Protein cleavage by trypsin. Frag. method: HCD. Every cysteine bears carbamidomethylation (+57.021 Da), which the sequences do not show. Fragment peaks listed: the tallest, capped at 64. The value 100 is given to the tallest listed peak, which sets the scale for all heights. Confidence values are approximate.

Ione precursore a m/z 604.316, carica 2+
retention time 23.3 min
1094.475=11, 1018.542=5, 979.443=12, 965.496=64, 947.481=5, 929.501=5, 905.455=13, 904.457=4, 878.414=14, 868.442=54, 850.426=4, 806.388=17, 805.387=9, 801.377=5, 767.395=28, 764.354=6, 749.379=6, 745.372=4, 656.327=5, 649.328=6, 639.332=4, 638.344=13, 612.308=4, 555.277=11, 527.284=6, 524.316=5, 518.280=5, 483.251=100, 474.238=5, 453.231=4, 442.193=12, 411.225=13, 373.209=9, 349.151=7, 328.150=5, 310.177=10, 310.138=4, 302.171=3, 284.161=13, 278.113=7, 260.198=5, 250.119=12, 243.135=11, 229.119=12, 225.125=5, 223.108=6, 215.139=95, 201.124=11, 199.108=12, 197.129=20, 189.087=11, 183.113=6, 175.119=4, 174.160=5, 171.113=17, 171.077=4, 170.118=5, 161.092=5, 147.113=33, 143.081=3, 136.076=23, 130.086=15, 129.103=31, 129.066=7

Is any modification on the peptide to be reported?
No modifications to list.

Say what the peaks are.
483.251 (y(8)++) | 215.139 (a(2)) | 965.496 (y(8)) | 868.442 (y(7)) | 147.113 (y(1)) | 129.103 (y(1)-H2O) | 767.395 (y(6)) | 136.076 (imm Y) | 171.113 (internal PT-CO) | 130.086 (y(1)-NH3) | 411.225 (y(3)) | 442.193 (internal PTEN) | 199.108 (internal PT) | 555.277 (internal PTENI) | 243.135 (b(2)) | 310.177 (y(2)) | 749.379 (y(6)-H2O) | 656.327 (internal PTENIT) | 225.125 (b(2)-H2O) | 328.150 (internal PTE) | 947.481 (y(8)-H2O) | 850.426 (y(7)-H2O) | 310.138 (internal PTE-H2O)

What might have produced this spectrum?
EIPTENITYK
Confidence in the match: almost certain
Probably co-isolated: NYAIGSDIPEK, 2+, precursor 603.80. Ions: 278.113 (b(2)) | 349.151 (b(3)) | 373.209 (y(3)) | 745.372 (y(7)) | 929.501 (y(9))